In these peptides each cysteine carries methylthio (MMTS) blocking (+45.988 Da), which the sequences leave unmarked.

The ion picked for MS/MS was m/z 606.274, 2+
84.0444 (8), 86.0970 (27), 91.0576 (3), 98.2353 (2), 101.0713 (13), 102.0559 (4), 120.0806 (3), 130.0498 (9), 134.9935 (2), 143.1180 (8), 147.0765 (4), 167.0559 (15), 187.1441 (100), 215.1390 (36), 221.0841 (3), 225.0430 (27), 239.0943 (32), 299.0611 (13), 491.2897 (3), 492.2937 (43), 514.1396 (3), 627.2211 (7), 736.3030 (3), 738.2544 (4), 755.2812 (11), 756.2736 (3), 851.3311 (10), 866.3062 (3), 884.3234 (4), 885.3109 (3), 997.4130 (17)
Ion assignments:
- 187.1441: a2+
- 215.1390: b2+
- 86.0970: imm. L/I
- 997.4130: y8+
- 101.0713: imm. Q
- 755.2812: y6+
- 130.0498: y1-NH3+
- 84.0444: imm. E-H2O
- 627.2211: y5+
- 738.2544: y6-NH3+
- 147.0765: y1+
- 884.3234: y7+
- 102.0559: imm. E
- 514.1396: y4+
- 866.3062: y7-H2O+
Call: TLLEQLDDDQ, carrying a sodium ion in place of a proton (+21.982 Da) at an undetermined site
Confidence: probable, 90%
Protein match: Pre-mRNA-processing factor 40 homolog A (PRPF40A, O75400); Protein's organism: Homo sapiens

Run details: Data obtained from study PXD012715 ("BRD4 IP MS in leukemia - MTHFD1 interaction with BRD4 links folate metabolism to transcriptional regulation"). The specimen is from Homo sapiens. Recorded for this sample: material: nuclear extract of leukemia cells; treatment: anti-BRD4 pull-down; extract: BRD4 immunopurification, on-bead digest. The proteins were cleaved with trypsin. Spectra were acquired by HCD fragmentation; the instrument was Q Exactive.